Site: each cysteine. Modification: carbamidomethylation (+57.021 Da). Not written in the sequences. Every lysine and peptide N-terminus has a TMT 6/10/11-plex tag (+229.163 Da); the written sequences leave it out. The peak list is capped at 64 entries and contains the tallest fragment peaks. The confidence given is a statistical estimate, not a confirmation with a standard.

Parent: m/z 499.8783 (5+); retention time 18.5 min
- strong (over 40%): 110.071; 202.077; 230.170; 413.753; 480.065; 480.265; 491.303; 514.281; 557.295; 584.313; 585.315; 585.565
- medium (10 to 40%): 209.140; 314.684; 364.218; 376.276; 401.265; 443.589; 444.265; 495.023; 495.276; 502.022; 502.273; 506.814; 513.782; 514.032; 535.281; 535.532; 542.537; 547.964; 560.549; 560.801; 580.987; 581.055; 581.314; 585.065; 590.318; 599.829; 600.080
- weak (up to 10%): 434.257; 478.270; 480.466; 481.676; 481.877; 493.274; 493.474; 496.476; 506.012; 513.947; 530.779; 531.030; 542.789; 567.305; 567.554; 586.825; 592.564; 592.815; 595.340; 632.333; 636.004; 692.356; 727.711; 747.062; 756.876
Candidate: VDKPNCRPDEVHDKV
How sure: firm
Modified residues: only the fixed ones
Molecular formula: C99[13C]12H182N27[15N]3O32S
Mass error: -0.8 ppm
Matched intensity: 35%
From protein: Large ribosomal subunit assembly factor BipA (typA, A0A411DHI4)
Position in protein: 129-143
Termini: one end was not made by the enzyme
Interpreted peaks: 110.071: immonium H; 230.170: tag ion; 364.218: y4^2; 401.265: b3^2; 413.753: y5^2; 443.589: b7^3; 444.265: b2; 478.270: y6^2; 496.476: p-NH3^5; 506.814: b5^2; 514.281: b9^3; 557.295: b10^3; 584.313: y8^2; 586.825: b6^2; 590.318: b11^3; 636.004: b12^3

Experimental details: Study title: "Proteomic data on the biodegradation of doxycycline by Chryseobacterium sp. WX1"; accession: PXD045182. The sample analysed here came from Chryseobacterium sp. P567. The digest was prepared with trypsin. Precursors were fragmented using HCD; instrument: Orbitrap Exploris 480.